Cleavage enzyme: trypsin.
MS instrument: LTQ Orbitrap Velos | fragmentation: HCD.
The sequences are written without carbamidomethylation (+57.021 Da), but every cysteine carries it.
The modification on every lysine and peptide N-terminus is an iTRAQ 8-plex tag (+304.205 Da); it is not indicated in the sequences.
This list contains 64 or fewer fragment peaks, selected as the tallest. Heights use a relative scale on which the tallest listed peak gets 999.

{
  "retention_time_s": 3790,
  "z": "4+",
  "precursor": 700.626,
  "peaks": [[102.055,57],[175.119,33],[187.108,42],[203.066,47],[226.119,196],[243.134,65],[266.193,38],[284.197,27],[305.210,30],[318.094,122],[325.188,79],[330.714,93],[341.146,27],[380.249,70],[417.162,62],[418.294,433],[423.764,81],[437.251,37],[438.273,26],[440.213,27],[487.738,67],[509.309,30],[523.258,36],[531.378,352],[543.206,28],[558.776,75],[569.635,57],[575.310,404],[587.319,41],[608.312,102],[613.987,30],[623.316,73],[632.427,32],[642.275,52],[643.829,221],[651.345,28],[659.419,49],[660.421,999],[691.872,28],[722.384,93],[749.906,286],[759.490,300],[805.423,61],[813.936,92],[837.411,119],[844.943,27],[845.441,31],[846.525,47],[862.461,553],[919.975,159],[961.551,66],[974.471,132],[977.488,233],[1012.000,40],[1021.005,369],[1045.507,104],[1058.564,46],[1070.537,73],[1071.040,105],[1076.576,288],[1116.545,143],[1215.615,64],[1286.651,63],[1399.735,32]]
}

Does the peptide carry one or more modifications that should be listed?
No.

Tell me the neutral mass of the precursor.
Neutral mass: 2798.475 Da; formula: (m/z − 1.00728) × 4.

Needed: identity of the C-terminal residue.
Arginine (R)

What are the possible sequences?
LLEVSDDPQVLAVAAHDVGEYVR - 99%

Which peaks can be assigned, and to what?
E immonium at 102.06, y1 at 175.12, int. VS at 187.11, int. SD at 203.07, int. PQ at 226.12, int. LE at 243.13, int. VLA at 284.20, whole tag at 305.21, int. SDD at 318.09, int. PQV at 325.19, int. DPQ at 341.15, int. VSDD at 417.16, b1 at 418.29, y3 at 437.25, int. PQVL at 438.27, int. DPQV at 440.21, y8^2 at 487.74, int. PQVLA at 509.31, y9^2 at 523.26, b2 at 531.38, y10^2 at 558.78, y16^3 at 575.31, y11^2 at 608.31, y5 at 623.32, a3 at 632.43, y12^2 at 643.83, b3 at 660.42, y6 at 722.38, y14^2 at 749.91, b4 at 759.49, y15-17^2 at 805.42, y15^2 at 813.94, y7 at 837.41, b5 at 846.53, y16^2 at 862.46, y17^2 at 919.98, b6 at 961.55, y8 at 974.47, y18^2 at 977.49, y19-18^2 at 1012.00, y19^2 at 1021.01, y9 at 1045.51, b7-18 at 1058.56, y20^2 at 1070.54, y20^2 13C at 1071.04, b7 at 1076.58, y10 at 1116.55, y11 at 1215.62, y12 at 1286.65, y13 at 1399.74